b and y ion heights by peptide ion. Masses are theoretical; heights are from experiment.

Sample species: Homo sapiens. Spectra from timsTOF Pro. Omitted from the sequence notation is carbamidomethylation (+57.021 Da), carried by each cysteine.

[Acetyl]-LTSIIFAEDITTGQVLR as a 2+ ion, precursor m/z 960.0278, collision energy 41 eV
peak 257.150 0.670 b2
peak 344.182 1.000 b3
peak 457.266 0.428 b4
peak 570.350 0.615 b5
peak 572.352 0.341 y5
peak 673.399 0.330 y6
peak 774.447 0.406 y7
peak 788.455 0.505 b7
peak 887.531 0.374 y8
peak 1002.558 0.483 y9
peak 1131.600 0.352 y10
peak 1246.656 0.319 b11
peak 1349.706 0.494 y12

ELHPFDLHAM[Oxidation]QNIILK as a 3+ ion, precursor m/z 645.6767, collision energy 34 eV
peak 260.197 0.704 y2
peak 373.281 0.441 y3
peak 380.193 0.869 b3
peak 473.773 0.395 y8^2
peak 477.246 0.322 b4
peak 486.365 0.355 y4
peak 495.246 0.467 b8^2
peak 530.764 0.283 b9^2
peak 542.303 0.257 y9^2
peak 598.845 0.474 y10^2
peak 600.408 0.270 y5
peak 604.282 0.460 b10^2
peak 624.314 0.243 b5
peak 656.358 0.296 y11^2
peak 668.311 0.368 b11^2
peak 725.333 0.487 b12^2
peak 728.466 0.296 y6
peak 729.892 0.303 y12^2
peak 739.341 1.000 b6
peak 778.419 0.750 y13^2
peak 781.875 0.579 b13^2
peak 838.417 0.164 b14^2
peak 852.425 0.178 b7
peak 875.502 0.415 y7
peak 946.539 0.335 y8
peak 989.484 0.309 b8
peak 1060.521 0.388 b9
peak 1083.598 0.329 y9
peak 1196.682 0.164 y10

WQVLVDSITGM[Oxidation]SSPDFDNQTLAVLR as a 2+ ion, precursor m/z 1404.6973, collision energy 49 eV
peak 387.271 1.000 y3
peak 458.309 0.855 y4
peak 527.298 0.452 b4
peak 571.393 0.468 y5
peak 626.366 0.371 b5
peak 672.440 0.194 y6
peak 741.393 0.419 b6
peak 800.499 0.468 y7
peak 914.542 0.387 y8
peak 941.509 0.726 b8
peak 1029.569 0.177 y9
peak 1042.557 0.452 b9
peak 1099.578 0.936 b10
peak 1176.637 0.903 y10
peak 1246.614 0.403 b11
peak 1420.678 0.661 b13
peak 1475.749 0.177 y13

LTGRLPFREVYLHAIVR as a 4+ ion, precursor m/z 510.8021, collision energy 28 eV
peak 215.139 0.297 b2
peak 274.187 0.193 y2
peak 298.187 0.205 y5^2
peak 354.729 0.187 y6^2
peak 387.271 0.240 y3
peak 428.262 0.125 b4
peak 458.309 1.000 y4
peak 535.809 0.457 b9^2
peak 541.346 0.178 b5
peak 550.317 0.065 y9^2
peak 585.343 0.445 b10^2
peak 595.367 0.377 y5
peak 628.367 0.252 y10^2
peak 638.398 0.071 b6
peak 666.875 0.653 b11^2
peak 701.901 0.214 y11^2
peak 708.452 0.134 y6
peak 723.417 0.608 b12^2
peak 750.428 0.175 y12^2
peak 785.467 0.145 b7
peak 791.946 0.181 b13^2
peak 806.970 0.080 y13^2
peak 871.515 0.074 y7
peak 884.007 0.151 b15^2
peak 1099.626 0.131 y9
peak 1169.679 0.163 b10

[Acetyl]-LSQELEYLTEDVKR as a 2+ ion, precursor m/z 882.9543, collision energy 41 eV
peak 243.134 0.328 b2
peak 303.214 0.489 y2
peak 371.193 0.443 b3
peak 402.282 0.603 y3
peak 500.235 1.000 b4
peak 517.309 0.252 y4
peak 613.319 0.656 b5
peak 646.352 0.656 y5
peak 742.362 0.702 b6
peak 747.400 0.534 y6
peak 860.484 0.458 y7
peak 905.425 0.466 b7
peak 1023.547 0.550 y8
peak 1152.589 0.458 y9
peak 1248.599 0.168 b10
peak 1265.674 0.397 y10
peak 1394.716 0.153 y11
peak 1522.775 0.206 y12

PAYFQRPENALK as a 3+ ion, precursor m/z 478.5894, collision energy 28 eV
peak 260.197 0.197 y2
peak 331.234 0.090 y3
peak 332.160 0.146 b3
peak 336.190 0.019 y6^2
peak 382.198 0.141 b6^2
peak 414.240 0.102 y7^2
peak 445.277 0.132 y4
peak 478.270 0.413 y8^2
peak 479.229 0.085 b4
peak 495.246 0.192 b8^2
peak 551.804 0.326 y9^2
peak 552.267 0.686 b9^2
peak 574.320 0.066 y5
peak 587.786 0.197 b10^2
peak 607.287 0.017 b5
peak 633.336 0.716 y10^2
peak 644.328 0.041 b11^2
peak 668.854 1.000 y11^2
peak 671.372 0.119 y6
peak 763.389 0.093 b6
peak 827.473 0.115 y7
peak 860.441 0.083 b7
peak 955.532 0.037 y8
peak 989.484 0.066 b8
peak 1102.600 0.156 y9
peak 1103.527 0.141 b9
peak 1174.564 0.095 b10

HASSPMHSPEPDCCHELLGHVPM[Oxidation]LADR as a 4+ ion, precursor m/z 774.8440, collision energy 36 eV
peak 209.103 0.629 b2
peak 296.135 0.393 b3
peak 359.681 0.500 y6^2
peak 374.663 0.579 b7^2
peak 383.167 0.219 b4
peak 409.215 0.332 y7^2
peak 418.179 0.506 b8^2
peak 466.706 0.466 b9^2
peak 474.267 0.253 y4
peak 477.745 0.253 y8^2
peak 506.256 0.461 y9^2
peak 531.227 0.438 b10^2
peak 611.261 0.596 b6
peak 619.340 0.478 y11^2
peak 637.267 0.365 b12^2
peak 683.861 0.332 y12^2
peak 717.282 0.264 b13^2
peak 718.355 0.348 y6
peak 748.320 0.157 b7
peak 797.298 0.309 b14^2
peak 817.424 0.124 y7
peak 832.406 0.540 y14^2
peak 835.352 1.000 b8
peak 912.421 0.219 y15^2
peak 930.348 0.315 b16^2
peak 954.483 0.225 y8
peak 986.890 0.118 b17^2
peak 1011.504 0.388 y9
peak 1018.461 0.270 y17^2
peak 1043.432 0.309 b18^2
peak 1061.447 0.332 b10
peak 1071.943 0.444 b19^2
peak 1124.588 0.365 y10
peak 1131.509 0.281 y19^2
peak 1175.025 0.253 y20^2
peak 1190.007 0.157 b21^2
peak 1237.672 0.056 y11

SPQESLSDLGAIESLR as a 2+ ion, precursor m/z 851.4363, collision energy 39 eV
peak 313.151 1.000 b3
peak 442.193 0.716 b4
peak 504.278 0.554 y4
peak 529.225 0.176 b5
peak 617.362 0.351 y5
peak 642.309 0.865 b6
peak 688.399 0.149 y6
peak 729.341 0.581 b7
peak 745.420 0.567 y7
peak 844.368 0.784 b8
peak 858.504 0.338 y8
peak 957.452 0.297 b9
peak 973.531 0.635 y9
peak 1060.563 0.365 y10
peak 1173.647 0.351 y11
peak 1260.679 0.432 y12
peak 1389.722 0.595 y13
peak 1517.781 0.351 y14